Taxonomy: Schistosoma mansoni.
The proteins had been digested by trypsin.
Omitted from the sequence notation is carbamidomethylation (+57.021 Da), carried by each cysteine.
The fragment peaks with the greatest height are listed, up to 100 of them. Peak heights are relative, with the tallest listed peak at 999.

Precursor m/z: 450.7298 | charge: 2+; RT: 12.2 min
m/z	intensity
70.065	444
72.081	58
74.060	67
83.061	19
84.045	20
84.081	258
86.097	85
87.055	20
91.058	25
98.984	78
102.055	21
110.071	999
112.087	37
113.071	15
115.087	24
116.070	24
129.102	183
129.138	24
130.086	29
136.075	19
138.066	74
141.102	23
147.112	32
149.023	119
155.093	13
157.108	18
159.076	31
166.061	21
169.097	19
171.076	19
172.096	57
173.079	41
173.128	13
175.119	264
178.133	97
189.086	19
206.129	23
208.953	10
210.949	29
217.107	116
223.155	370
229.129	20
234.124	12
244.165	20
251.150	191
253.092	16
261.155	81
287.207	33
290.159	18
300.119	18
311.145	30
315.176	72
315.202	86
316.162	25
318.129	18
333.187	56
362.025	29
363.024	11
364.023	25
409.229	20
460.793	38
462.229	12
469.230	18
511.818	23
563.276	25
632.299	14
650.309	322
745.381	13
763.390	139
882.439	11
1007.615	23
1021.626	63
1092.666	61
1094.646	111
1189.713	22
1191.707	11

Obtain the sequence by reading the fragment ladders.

The precursor is at m/z 450.7298, its charge is 2+, and its neutral mass is 899.445 Da.

The y series is read from the C-terminus and starts from water plus a proton (19.018):
y1 175.119: +156.101 = R
y3 333.187: +158.068 = possibly A + S, or G + T (order not shown)
y4 462.229: +129.042 = E
y5 563.276: +101.047 = T
y6 650.309: +87.033 = S
y7 763.390: +113.081 = L/I
From: last y ion; to: whole peptide (MH+); difference: 137.06 = H

Sequence with mass gaps: HLSTE[gap 158.068]R. Any L could be I.

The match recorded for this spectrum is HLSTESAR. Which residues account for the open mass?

158.068 = SA (calculated 158.069)
Calculated mass 899.446 Da; observed 899.445 Da.

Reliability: very high
Labelled peaks: 175.119 is y1, 333.187 is y3, 462.229 is y4, 563.276 is y5, 650.309 is y6, 763.390 is y7, 251.150 is b2, 157.108 is y1-H2O, 229.129 is y2-NH3, 315.176 is y3-H2O, 316.162 is y3-NH3, 632.299 is y6-H2O, 745.381 is y7-H2O, 223.155 is a2, 159.076 is SA internal, 171.076 is ST-H2O internal, 189.086 is ST internal, 300.119 is STE-H2O internal, 318.129 is STE internal, 74.060 is immonium T, 84.045 is immonium E-H2O, 86.097 is immonium L/I, 102.055 is immonium E, 110.071 is immonium H, 112.087 is immonium R-NH3